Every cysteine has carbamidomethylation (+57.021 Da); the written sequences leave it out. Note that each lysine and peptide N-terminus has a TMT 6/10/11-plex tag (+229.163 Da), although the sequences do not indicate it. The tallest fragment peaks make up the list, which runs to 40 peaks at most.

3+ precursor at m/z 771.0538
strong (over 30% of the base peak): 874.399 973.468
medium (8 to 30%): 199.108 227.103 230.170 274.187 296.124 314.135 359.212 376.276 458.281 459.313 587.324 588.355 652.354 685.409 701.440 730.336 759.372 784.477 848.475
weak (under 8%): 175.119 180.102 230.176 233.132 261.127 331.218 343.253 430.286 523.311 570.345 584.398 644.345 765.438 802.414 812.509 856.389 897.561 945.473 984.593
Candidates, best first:
1. EVEGDDVPESIM(ox)LEM(ox)K (confidence 0.99)
Molecular formula: C92[13C]8H165N19[15N]2O36S2; Theoretical neutral mass: 2310.1377 Da; Error: +0.8 ppm; Explained intensity: 82%; Backbone bonds with an ion: 11 of 15; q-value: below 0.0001; Organism: Homo sapiens; Measured neutral mass: 2310.140 Da; Residues whose order the peaks leave open: P8-M12
Annotation:
* 376.276 = y1 +K
* 523.311 = y2 +M(ox)
* 652.354 = y3 +E
* 765.438 = y4 +L
* 359.212 = b1 +E
* 458.281 = b2 +V
* 587.324 = b3 +E
* 644.345 = b4 +G
* 759.372 = b5 +D
* 874.399 = b6 +D
* 973.468 = b7 +V
* 459.313 = y2-CH4SO
* 588.355 = y3-CH4SO
* 701.440 = y4-CH4SO
* 848.475 = y5-CH4SO
* 856.389 = b6-H2O
* 331.218 = a1
* 430.286 = a2
* 945.473 = a7
* 199.108 = int(PE-CO)
* 227.103 = int(PE)
* 233.132 = int(IM(ox)-CO)
* 261.127 = int(IM(ox))
* 296.124 = int(PES-H2O)
* 314.135 = int(PES)
* 230.170 = whole tag

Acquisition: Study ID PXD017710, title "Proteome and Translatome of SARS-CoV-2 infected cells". The analysed material came from Homo sapiens. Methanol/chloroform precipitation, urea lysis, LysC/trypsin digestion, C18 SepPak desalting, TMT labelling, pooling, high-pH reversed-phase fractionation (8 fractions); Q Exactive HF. Conditions of this sample: run type: fraction series; material: cells; fraction: 2. Protein cleavage by trypsin. Run on Q Exactive HF, fragmented with HCD.